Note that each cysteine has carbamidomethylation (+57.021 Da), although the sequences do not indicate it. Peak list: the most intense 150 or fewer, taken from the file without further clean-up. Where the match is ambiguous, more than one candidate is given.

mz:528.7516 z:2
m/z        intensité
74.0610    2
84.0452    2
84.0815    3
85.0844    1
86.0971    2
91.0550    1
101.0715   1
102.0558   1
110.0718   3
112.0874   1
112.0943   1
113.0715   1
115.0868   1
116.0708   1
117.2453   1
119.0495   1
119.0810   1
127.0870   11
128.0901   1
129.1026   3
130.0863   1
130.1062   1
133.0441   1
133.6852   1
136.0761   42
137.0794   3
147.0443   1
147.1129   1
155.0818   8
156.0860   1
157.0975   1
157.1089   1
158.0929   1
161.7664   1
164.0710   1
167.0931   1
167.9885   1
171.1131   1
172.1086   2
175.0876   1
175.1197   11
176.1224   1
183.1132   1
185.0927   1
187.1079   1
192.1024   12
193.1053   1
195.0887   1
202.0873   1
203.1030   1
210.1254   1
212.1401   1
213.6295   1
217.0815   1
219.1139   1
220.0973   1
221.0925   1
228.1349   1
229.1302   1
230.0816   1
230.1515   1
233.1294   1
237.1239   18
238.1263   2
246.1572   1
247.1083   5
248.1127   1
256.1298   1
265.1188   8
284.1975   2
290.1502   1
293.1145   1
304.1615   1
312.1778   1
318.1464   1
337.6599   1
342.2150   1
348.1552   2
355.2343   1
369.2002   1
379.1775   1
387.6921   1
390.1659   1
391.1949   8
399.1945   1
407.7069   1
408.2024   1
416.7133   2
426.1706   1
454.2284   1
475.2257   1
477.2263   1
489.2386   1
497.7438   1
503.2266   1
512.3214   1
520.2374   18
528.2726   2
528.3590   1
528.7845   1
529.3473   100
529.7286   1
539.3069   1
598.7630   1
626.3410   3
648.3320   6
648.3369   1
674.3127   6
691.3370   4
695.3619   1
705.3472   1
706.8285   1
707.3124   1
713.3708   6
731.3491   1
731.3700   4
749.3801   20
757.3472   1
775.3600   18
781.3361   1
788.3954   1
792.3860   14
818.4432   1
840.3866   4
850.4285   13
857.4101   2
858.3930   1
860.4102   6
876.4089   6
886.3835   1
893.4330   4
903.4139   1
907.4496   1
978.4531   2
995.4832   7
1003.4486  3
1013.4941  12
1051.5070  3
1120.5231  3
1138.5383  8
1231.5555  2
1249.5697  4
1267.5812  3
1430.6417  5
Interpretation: YTTK(carb)ESER - 0.90
Molecular formula: C43H69N13O18 | Explained intensity: 36% | Cleavages seen: 7 of 7 | Precursor neutral mass: 1055.489 Da | Residues the ladder does not order: none
Matched peaks:
m/z 175.1197: y1
m/z 304.1615: y2
m/z 391.1949: y3
m/z 520.2374: y4
m/z 691.3370: y5
m/z 792.3860: y6
m/z 893.4330: y7
m/z 265.1188: b2
m/z 157.1089: y1-H2O
m/z 158.0929: y1-NH3
m/z 674.3127: y5-NH3
m/z 337.6599: y5-NH3++
m/z 775.3600: y6-NH3
m/z 387.6921: y6-H2O++
m/z 876.4089: y7-NH3
m/z 247.1083: b2-H2O
m/z 348.1552: b3-H2O
m/z 237.1239: a2
m/z 185.0927: int TT-H2O
m/z 203.1030: int TT
m/z 217.0815: int ES
m/z 74.0610: immonium T
m/z 84.0452: immonium E-H2O
m/z 102.0558: immonium E
m/z 112.0874: immonium R-NH3
m/z 136.0761: immonium Y
m/z 137.0794: immonium Y iso1
m/z 176.1224: y1 iso1
m/z 238.1263: a2 iso1
m/z 248.1127: b2-H2O iso1

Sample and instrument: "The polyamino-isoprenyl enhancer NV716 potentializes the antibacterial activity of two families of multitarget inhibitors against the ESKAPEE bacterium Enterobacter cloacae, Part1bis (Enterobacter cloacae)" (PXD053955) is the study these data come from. Source species: Enterobacter cloacae. Recorded for this sample: strain: ATCC 23355; material: cell lysate; extract: streptavidin enrichment of click-labelled proteins. Protein cleavage by trypsin. Source instrument: Q Exactive Plus. Charge deconvolution was applied to those fragments whose charge was readable.